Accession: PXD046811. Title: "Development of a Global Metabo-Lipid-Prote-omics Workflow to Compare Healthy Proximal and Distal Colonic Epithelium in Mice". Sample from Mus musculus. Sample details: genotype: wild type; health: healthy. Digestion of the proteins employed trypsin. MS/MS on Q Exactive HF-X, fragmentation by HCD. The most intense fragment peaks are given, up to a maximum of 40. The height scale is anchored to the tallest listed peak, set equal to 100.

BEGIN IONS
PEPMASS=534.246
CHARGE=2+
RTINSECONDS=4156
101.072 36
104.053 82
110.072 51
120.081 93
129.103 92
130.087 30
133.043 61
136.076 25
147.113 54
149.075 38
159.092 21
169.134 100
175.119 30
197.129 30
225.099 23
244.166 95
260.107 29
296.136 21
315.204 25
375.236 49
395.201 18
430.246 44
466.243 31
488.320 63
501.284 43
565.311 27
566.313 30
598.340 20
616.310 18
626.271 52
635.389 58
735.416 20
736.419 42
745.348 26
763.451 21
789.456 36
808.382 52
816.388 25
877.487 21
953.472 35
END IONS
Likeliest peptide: MQC[Carbamidomethyl]FWAPK
Assignment confidence: 0.99
Modified residues: carbamidomethylation on C3; Molecular formula: C49H70N12O11S2; Bonds covered: 5 of 7; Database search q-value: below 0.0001; Protein match: CD55 molecule, decay accelerating factor for complement (Cd55, F7BP06); Location: 132-139; Taxon: Mus musculus; Residues the ladder does not order: M1-Q2, C3-F4
Peak identities: 101.072 Imm-Q; 104.053 Imm-M; 120.081 Imm-F; 129.103 y1-H2O; 130.087 y1-NH3; 133.043 Imm-C(cam); 147.113 y1; 159.092 Imm-W; 244.166 y2; 260.107 b2; 315.204 y3; 501.284 y4; 808.382 y6